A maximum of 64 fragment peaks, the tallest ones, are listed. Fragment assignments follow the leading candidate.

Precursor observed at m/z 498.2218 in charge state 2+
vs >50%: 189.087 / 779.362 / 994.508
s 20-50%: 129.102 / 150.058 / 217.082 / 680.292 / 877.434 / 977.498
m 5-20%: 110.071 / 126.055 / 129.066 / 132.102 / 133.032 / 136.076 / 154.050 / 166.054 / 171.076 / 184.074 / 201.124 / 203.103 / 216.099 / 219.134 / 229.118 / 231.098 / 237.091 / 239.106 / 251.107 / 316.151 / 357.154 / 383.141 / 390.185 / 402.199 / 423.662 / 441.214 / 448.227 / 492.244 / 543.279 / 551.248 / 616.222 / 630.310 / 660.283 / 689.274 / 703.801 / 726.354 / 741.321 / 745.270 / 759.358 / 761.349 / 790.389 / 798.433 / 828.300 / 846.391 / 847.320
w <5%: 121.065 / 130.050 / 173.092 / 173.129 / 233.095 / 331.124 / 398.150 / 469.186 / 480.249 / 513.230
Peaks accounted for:
- 150.058: y1
- 189.087: a2
- 217.082: b2
- 237.091: y2
- 316.151: b3
- 390.185: y7++
- 402.199: int(KDAS)
- 551.248: y5
- 680.292: y6
- 759.358: b7
- 761.349: y7-H2O
- 779.362: y7
- 846.391: b8
Shortlist:
* SEVEKDASM - 0.99
PTMs: none; Chemical formula: C39H66N10O18S; Calculated mass: 994.4277 Da; Mass error: +1.3 ppm; Explained intensity: 37%; Cleavages seen: 5 of 8; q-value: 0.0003; Source protein: Phosphatidate phosphatase LPIN2 (LPIN2, Q92539); Protein positions: 309-317

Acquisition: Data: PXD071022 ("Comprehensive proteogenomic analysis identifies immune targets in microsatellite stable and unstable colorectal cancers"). The sample material stems from Homo sapiens. Sample preparation did not include digestion with a protease. The peptides were measured on Orbitrap Ascend.